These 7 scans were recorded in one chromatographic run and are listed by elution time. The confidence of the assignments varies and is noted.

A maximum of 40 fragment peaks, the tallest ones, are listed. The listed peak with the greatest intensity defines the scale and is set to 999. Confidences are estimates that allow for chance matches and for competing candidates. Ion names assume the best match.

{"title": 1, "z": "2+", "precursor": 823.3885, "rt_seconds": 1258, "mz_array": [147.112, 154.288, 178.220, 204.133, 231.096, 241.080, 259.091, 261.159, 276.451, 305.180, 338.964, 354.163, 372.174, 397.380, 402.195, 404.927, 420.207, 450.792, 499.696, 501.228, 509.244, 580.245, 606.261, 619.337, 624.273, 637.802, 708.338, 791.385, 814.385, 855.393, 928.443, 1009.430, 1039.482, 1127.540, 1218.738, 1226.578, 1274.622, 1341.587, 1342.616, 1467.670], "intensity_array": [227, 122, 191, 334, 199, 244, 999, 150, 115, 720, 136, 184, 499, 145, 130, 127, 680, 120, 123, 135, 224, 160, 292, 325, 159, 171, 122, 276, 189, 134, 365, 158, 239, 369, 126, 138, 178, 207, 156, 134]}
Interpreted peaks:
ion	m/z
y1 +K	147.112
y2 +G	204.133
y3 +T	305.180
y4 +N(deam)	420.207
y6 +AK	619.337
y8 +GD	791.385
y9 +H	928.443
y11 +AQ	1127.540
y12++ +F	637.802
b2 +EE	259.091
b3 +I	372.174
b7	855.393
b11	1226.578
y4-H2O	402.195
y10-NH3	1039.482
b2-H2O	241.080
b3-H2O	354.163
b4-H2O	501.228
b9-H2O	1009.430
a2	231.096
precursor-H2O++	814.385
internal IF	261.159
Likeliest peptide: EEIFAQHGDAKN(deam)TGK (high, 99%)
Chemical formula: C70H108N20O26; Calculated mass: 1644.7744 Da; From protein: Small ribosomal subunit protein uS15 (rpsO, A5FJZ2); Position in protein: 9-23; Species: Flavobacterium johnsoniae; Stretches of unproven order: A5-Q6, G8-D9, A10-K11

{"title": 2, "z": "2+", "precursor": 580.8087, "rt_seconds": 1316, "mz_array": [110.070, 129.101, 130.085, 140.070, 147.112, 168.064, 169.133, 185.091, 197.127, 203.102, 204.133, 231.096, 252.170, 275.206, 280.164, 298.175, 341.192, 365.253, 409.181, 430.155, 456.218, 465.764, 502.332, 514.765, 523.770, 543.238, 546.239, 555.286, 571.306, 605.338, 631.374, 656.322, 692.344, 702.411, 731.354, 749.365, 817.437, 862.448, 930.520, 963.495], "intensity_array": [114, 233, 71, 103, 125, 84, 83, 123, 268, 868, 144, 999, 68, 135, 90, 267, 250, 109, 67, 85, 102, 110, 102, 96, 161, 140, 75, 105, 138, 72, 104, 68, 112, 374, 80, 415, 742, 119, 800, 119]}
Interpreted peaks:
ion	m/z
y1 +K	147.112
y2 +K	275.206
y4 +NL	502.332
y5 +E	631.374
y6 +A	702.411
y7 +N(deam)	817.437
y8 +I	930.520
y8++	465.764
b2 +TE	231.096
y1-H2O	129.101
y1-NH3	130.085
a2	203.102
internal N(deam)AEN	430.155
Likeliest peptide: TEIN(deam)AENLKK (high, 99%)
Chemical formula: C49H85N13O19; Calculated mass: 1159.6085 Da; From protein: T9SS C-terminal target domain-containing protein (Fjoh_3194, A5FF07); Position in protein: 348-357; Species: Flavobacterium johnsoniae; Stretches of unproven order: T1-E2, N7-L8

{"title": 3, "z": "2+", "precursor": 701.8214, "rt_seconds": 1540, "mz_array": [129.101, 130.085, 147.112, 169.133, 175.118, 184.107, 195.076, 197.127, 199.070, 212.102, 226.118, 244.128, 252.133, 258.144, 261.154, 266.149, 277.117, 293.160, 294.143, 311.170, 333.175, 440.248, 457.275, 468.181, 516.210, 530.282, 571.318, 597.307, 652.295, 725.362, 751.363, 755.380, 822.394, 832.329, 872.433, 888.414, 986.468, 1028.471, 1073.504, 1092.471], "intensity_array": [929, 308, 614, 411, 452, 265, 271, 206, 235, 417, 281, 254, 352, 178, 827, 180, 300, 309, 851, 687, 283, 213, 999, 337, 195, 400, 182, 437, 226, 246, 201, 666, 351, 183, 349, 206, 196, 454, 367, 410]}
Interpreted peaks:
ion	m/z
y1 +K	147.112
y2 +N	261.154
y4 +PV	457.275
y5 +N	571.318
y7 +DW(ox)	888.414
y9 +GM(ox)	1092.471
b2 +NP	212.102
b3 +V	311.170
b7	832.329
y1-H2O	129.101
y1-NH3	130.085
y2-NH3	244.128
y4-NH3	440.248
y9-CH4SO	1028.471
b2-NH3	195.076
b3-H2O	293.160
b3-NH3	294.143
a2	184.107
internal PV-CO	169.133
internal PV	197.127
internal PVGM(ox)D	516.210
Likeliest peptide: NPVGM(ox)DW(ox)NPVNK (medium, 70%)

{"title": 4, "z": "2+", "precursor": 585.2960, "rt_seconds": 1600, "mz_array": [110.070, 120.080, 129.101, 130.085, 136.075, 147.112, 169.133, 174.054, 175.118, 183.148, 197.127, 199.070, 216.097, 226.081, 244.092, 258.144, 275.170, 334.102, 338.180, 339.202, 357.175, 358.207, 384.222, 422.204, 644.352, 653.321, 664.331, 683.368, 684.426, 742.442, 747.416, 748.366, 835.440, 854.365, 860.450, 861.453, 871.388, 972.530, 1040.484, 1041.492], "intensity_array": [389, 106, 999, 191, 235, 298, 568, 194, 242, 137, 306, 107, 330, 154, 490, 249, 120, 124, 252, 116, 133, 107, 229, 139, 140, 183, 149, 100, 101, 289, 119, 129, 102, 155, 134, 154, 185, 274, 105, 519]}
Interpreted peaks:
ion	m/z
y1 +R	175.118
y2 +Y	338.180
y5 +VSE	653.321
y6 +W(diox)	871.388
y8 +GL	1041.492
y6-NH3	854.365
imm(Y)	136.075
Likeliest peptide: KGLW(diox)VSEYR (fairly high, 90%)
Chemical formula: C53H80N14O16; Calculated mass: 1168.5877 Da; From protein: Uncharacterized protein (Fjoh_0504, A5FMM2); Position in protein: 240-248; Species: Flavobacterium johnsoniae; Stretches of unproven order: G2-L3, V5-E7

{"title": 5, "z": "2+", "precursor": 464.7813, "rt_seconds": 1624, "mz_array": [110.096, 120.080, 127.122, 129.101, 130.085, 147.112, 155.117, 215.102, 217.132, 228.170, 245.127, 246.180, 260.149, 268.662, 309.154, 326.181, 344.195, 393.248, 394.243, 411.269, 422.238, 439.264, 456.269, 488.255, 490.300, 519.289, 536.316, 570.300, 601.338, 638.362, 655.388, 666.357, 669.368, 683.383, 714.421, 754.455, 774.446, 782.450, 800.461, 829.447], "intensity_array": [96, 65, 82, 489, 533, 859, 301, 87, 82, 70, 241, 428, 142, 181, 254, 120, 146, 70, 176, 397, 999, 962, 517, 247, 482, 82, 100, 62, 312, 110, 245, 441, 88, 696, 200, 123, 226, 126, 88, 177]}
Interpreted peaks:
ion	m/z
y1 +K	147.112
y2 +V	246.180
y3 +F	393.248
y4 +P	490.300
y7 +GNI	774.446
b1 +(+26)-K	155.117
b3 +GN	326.181
b4 +I	439.264
b5 +P	536.316
b5++	268.662
b6 +F	683.383
b7 +V	782.450
y1-H2O	129.101
y1-NH3	130.085
y2-H2O	228.170
b3-NH3	309.154
b4-NH3	422.238
b5-NH3	519.289
b5-NH3++	260.149
b6-NH3	666.357
a1	127.122
a4	411.269
a6	655.388
a7	754.455
precursor-NH3++	456.269
internal PF-CO	217.132
internal PF	245.127
internal PFV	344.195
imm(F)	120.080
Likeliest peptide: (+26)-KGNIPFVK (fairly high, 90%)
Calculated mass: 927.5542 Da; From protein: beta-N-acetylhexosaminidase (Fjoh_4808, A5FAG5); Position in protein: 137-144; Species: Flavobacterium johnsoniae; Stretches of unproven order: G2-N3

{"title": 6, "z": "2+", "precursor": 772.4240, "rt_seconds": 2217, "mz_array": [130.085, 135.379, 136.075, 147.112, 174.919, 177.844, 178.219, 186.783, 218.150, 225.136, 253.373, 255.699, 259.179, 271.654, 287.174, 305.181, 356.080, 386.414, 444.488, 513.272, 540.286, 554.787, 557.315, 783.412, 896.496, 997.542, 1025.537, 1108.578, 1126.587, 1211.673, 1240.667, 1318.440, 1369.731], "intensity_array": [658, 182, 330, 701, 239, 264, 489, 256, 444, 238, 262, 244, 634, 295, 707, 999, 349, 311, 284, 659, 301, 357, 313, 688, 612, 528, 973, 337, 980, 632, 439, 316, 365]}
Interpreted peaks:
ion	m/z
y1 +K	147.112
y2 +A	218.150
y3 +S	305.181
b2 +(+26)-IF	287.174
b4 +NR	557.315
b6 +PE	783.412
b7 +I	896.496
b8 +E	1025.537
b8++	513.272
b9 +T	1126.587
y1-NH3	130.085
b4-NH3	540.286
b9-H2O	1108.578
b9-H2O++	554.787
a2	259.179
a8	997.542
Likeliest peptide: (+26)-IFNRPEIETISAK (medium, 80%)

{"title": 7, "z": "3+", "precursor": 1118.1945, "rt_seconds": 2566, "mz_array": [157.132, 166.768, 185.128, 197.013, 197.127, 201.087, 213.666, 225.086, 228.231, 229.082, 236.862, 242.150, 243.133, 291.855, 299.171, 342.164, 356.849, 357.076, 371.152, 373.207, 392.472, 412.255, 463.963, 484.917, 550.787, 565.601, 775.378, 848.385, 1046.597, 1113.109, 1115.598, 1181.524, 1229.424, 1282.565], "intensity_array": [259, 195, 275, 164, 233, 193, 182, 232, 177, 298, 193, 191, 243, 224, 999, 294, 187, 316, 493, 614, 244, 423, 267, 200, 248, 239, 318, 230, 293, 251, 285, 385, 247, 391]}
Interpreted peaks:
ion	m/z
y6	775.378
y10	1181.524
y11 +T	1282.565
b2 +AI	185.128
b3 +N	299.171
b4 +L	412.255
a2	157.132
Likeliest peptide: AINLIQNSNYTLTEIAYM(ox)TGFSDQSHFTR selected as M+1 (low, 45%); alternatively AINLIQN(deam)SNYTLTEIAYM(ox)TGFSDQSHFTR (very low, 5%); alternatively AINLIQNSN(deam)YTLTEIAYM(ox)TGFSDQSHFTR (very low, 5%)

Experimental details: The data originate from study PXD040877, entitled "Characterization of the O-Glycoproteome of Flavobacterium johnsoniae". Sample species: Flavobacterium johnsoniae UW101. The sample: strain: UW101; material: soluble fraction; extract: SDS-PAGE gel bands, trypsin digest. enzyme=trypsin. The data come from Orbitrap Fusion Lumos.